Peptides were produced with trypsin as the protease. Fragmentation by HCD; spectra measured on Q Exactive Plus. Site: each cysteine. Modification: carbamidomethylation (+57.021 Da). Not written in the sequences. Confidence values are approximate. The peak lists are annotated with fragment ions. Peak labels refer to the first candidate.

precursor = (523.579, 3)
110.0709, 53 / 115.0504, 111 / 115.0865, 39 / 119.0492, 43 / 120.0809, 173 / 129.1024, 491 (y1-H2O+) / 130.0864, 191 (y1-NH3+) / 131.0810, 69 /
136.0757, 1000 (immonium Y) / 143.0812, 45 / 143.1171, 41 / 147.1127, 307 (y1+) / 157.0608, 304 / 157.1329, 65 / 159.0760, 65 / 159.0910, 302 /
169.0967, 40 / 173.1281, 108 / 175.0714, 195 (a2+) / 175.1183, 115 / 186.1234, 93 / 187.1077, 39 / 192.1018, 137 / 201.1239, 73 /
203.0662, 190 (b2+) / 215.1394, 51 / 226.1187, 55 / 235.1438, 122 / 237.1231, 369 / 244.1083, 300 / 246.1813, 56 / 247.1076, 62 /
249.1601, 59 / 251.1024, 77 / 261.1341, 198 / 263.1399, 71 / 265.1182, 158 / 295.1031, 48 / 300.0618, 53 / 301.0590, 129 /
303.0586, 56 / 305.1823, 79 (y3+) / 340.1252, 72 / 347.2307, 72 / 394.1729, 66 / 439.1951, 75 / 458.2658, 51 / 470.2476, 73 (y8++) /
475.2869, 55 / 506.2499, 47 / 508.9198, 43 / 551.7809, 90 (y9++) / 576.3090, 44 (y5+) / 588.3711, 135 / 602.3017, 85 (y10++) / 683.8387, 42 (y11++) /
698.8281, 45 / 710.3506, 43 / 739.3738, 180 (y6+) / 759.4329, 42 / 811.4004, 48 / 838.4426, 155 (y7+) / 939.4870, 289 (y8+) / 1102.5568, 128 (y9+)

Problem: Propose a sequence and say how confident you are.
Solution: SDYTYTVYRDGTK
Assignment confidence: very strong, 99%

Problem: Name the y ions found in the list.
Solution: y1, y3, y5, y6, y7, y8, y9, y10 and y11.